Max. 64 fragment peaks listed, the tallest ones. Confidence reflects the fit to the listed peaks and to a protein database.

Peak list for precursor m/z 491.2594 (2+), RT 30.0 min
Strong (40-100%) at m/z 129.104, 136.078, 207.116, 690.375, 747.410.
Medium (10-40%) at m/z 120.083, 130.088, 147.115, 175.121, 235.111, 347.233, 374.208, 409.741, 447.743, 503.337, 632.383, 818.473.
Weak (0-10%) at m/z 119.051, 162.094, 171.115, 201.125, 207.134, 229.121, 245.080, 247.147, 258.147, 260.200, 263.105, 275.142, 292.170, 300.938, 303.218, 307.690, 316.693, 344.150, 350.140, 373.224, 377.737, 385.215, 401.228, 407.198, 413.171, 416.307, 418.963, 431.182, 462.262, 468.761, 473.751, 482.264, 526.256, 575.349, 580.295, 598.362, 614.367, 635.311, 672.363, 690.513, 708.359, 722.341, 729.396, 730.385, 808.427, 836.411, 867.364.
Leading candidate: SFDESLKR (prob. 99%)
PTMs: none
Monoisotopic mass: 980.4927 Da
Precursor mass error: +11.7 ppm
Share of listed intensity explained: 45%
Bond coverage: 7 of 7
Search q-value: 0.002
Protein: Aldo/keto reductase (CKN69_04545, A0A5F0MG25)
Protein positions: 87-94
Fragment ions:
207.116	a2
747.410	y6
503.337	y4
632.383	y5
235.111	b2
175.121	y1
447.743	y7^2+
120.083	imm(F)
374.208	y6^2+
350.140	b3
416.307	y3
729.396	y6-H2O
263.105	int(FD)
730.385	y6-NH3
245.080	int(DE)
307.690	y5-H2O^2+
303.218	y2
614.367	y5-H2O
201.125	int(SL)
316.693	y5^2+
Looks chimeric with: YKDLDSIK (2+), giving y1 147.115, y2 260.200, b2 292.170, y3 347.233, b3 407.198, y4 462.262, y5 575.349, b5 635.311, y6 690.375, b6 722.341, y7 818.473

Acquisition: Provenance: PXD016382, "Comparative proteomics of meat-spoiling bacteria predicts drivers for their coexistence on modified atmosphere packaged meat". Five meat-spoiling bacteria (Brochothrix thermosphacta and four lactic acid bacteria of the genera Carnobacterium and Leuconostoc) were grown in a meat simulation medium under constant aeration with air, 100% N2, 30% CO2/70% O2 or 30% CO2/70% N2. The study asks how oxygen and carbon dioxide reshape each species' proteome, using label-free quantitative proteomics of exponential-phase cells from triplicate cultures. Proteolytic enzyme: trypsin. These are HCD spectra acquired on Q Exactive HF-X.